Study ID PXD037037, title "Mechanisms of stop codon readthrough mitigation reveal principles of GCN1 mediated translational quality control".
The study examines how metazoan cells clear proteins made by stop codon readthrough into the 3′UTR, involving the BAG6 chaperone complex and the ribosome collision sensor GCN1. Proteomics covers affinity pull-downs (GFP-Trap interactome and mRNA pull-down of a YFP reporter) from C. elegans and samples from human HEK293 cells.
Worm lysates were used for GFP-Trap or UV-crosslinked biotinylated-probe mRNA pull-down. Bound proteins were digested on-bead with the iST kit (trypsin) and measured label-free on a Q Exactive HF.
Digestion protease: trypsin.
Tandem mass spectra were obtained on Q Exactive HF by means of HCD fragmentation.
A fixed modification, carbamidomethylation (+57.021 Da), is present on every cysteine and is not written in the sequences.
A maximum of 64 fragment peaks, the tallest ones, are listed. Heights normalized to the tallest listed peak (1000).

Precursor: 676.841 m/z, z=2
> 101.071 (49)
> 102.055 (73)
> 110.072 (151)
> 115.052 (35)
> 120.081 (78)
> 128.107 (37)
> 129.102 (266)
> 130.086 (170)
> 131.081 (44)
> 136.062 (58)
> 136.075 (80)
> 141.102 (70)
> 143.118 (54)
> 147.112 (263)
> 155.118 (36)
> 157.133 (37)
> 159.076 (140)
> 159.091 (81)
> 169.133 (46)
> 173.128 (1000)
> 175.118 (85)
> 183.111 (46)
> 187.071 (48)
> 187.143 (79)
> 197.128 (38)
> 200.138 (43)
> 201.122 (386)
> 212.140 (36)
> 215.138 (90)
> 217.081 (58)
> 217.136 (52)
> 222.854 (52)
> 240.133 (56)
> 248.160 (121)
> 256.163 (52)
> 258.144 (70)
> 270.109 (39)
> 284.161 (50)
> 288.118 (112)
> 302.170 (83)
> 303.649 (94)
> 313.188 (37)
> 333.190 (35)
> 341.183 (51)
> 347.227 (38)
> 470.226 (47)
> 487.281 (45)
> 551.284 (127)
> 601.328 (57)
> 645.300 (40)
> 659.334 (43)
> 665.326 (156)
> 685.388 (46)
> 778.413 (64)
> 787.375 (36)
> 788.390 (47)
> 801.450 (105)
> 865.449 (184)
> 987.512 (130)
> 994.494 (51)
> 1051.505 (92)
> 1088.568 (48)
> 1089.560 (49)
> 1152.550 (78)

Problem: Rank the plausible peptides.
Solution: SLTGESLNGM[+15.9949]VTK (0.99)

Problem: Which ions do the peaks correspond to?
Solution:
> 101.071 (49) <?>
> 102.055 (73) <immonium E>
> 110.072 (151) <?>
> 115.052 (35) <?>
> 120.081 (78) <?>
> 128.107 (37) <?>
> 129.102 (266) <y1-H2O>
> 130.086 (170) <y1-NH3>
> 131.081 (44) <internal-TG-CO>
> 136.062 (58) <?>
> 136.075 (80) <?>
> 141.102 (70) <?>
> 143.118 (54) <?>
> 147.112 (263) <y1>
> 155.118 (36) <?>
> 157.133 (37) <?>
> 159.076 (140) <internal-TG>
> 159.091 (81) <?>
> 169.133 (46) <?>
> 173.128 (1000) <a2>
> 175.118 (85) <?>
> 183.111 (46) <b2-H2O>
> 187.071 (48) <internal-GE>
> 187.143 (79) <internal-LT-CO>
> 197.128 (38) <internal-LT-H2O>
> 200.138 (43) <?>
> 201.122 (386) <b2>
> 212.140 (36) <?>
> 215.138 (90) <internal-LT>
> 217.081 (58) <internal-ES>
> 217.136 (52) <?>
> 222.854 (52) <?>
> 240.133 (56) <?>
> 248.160 (121) <y2>
> 256.163 (52) <?>
> 258.144 (70) <?>
> 270.109 (39) <internal-TGE-H2O>
> 284.161 (50) <b3-H2O>
> 288.118 (112) <internal-TGE>
> 302.170 (83) <b3>
> 303.649 (94) <?>
> 313.188 (37) <?>
> 333.190 (35) <?>
> 341.183 (51) <b4-H2O>
> 347.227 (38) <y3>
> 470.226 (47) <b5-H2O>
> 487.281 (45) <?>
> 551.284 (127) <y5>
> 601.328 (57) <y6-CH4SO>
> 645.300 (40) <?>
> 659.334 (43) <?>
> 665.326 (156) <y6>
> 685.388 (46) <?>
> 778.413 (64) <y7>
> 787.375 (36) <?>
> 788.390 (47) <?>
> 801.450 (105) <?>
> 865.449 (184) <y8>
> 987.512 (130) <y10-CH4SO>
> 994.494 (51) <?>
> 1051.505 (92) <y10>
> 1088.568 (48) <?>
> 1089.560 (49) <?>
> 1152.550 (78) <y11>

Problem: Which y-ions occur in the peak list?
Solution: y1, y2, y3, y5, y6, y7, y8, y10 and y11.

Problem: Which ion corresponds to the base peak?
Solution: The peak at m/z 173.128 belongs to a2, i.e. the first 2 residues (SL), charge 1+, minus CO.

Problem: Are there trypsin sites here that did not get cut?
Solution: No missed cleavages.